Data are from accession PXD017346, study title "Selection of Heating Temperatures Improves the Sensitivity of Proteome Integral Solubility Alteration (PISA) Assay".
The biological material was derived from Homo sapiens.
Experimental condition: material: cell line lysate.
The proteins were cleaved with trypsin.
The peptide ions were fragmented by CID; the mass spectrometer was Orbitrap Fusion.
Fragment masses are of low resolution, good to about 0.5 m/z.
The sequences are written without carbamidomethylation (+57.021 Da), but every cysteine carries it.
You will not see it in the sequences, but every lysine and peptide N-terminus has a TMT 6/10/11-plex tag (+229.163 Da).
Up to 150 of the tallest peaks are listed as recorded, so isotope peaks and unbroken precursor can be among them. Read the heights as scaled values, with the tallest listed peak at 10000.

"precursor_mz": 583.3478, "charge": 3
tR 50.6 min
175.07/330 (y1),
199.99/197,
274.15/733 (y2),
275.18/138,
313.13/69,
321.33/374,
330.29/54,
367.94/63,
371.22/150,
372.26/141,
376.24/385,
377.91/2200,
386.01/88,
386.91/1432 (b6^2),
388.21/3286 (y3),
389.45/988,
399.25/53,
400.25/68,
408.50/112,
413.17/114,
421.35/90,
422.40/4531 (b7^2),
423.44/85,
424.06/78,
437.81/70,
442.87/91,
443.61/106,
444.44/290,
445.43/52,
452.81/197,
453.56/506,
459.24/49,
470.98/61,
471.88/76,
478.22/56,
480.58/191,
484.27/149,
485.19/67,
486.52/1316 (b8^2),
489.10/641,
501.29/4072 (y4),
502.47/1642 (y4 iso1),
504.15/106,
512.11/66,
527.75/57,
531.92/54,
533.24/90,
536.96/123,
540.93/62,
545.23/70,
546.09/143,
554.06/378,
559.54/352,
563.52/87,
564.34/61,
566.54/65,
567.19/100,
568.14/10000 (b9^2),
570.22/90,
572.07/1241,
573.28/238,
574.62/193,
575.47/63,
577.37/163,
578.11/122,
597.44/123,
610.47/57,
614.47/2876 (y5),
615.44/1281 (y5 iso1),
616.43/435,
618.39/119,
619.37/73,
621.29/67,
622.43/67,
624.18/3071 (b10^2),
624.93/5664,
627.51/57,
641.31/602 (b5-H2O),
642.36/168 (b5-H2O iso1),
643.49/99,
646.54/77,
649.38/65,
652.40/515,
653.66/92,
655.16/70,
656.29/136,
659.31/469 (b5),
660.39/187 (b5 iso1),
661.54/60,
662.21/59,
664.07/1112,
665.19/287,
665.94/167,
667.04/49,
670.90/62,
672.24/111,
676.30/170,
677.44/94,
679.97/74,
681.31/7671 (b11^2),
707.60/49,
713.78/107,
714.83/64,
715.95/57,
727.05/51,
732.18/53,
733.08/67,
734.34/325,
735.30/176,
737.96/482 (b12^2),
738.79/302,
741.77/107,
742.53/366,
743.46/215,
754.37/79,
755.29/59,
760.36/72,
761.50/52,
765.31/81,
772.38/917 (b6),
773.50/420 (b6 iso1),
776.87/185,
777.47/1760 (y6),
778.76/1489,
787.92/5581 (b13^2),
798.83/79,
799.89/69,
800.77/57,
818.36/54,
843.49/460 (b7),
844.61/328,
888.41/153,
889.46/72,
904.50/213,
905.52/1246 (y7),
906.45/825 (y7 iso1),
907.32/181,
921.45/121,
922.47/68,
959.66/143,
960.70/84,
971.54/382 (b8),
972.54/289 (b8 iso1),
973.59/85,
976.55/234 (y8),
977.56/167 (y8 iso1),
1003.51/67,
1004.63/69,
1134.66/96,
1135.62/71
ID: AASISLAQYLINVR
Probability: 99%
PTMs: only the fixed ones
Error: +1.2 ppm
Order not fixed by the main ion series: A1-S5